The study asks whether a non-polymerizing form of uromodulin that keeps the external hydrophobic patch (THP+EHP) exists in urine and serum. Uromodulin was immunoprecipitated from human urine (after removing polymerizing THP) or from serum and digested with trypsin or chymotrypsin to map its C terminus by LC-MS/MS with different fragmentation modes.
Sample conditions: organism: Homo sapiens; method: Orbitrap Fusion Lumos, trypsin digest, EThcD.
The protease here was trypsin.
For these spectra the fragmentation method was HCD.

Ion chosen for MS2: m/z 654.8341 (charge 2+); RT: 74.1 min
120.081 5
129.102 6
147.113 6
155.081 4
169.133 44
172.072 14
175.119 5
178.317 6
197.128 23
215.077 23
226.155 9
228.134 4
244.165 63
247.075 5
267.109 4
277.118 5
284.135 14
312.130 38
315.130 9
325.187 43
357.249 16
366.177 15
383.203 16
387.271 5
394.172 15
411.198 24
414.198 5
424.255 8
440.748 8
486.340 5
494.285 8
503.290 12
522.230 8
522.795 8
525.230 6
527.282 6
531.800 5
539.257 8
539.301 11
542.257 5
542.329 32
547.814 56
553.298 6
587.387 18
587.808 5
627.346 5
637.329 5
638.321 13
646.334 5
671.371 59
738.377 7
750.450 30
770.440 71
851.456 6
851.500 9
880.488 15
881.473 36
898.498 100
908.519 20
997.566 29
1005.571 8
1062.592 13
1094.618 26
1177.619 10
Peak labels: y_1 = 175.119; y_3 = 387.271; y_4 = 486.340; y_5 = 587.387; y_6 = 750.450; y_7 = 851.500; y_8 = 908.519; y_9 = 1005.571; y_9++ = 503.290; y_10 = 1062.592; y_10++ = 531.800; y_11 = 1177.619; b_2 = 247.075; y_9-H2O++ = 494.285; y_10-H2O++ = 522.795
Suggested sequence: MDGPGTYTVVLR
Conf.: 99%
Alternative assignments: none found
Modified residues: none | Formula: C57H93N15O18S | Calculated mass: 1307.6544 Da | Error: -0.6 ppm | Intensity explained: 15% | Bonds covered: 10 of 11 | Measured neutral mass: 1307.654 Da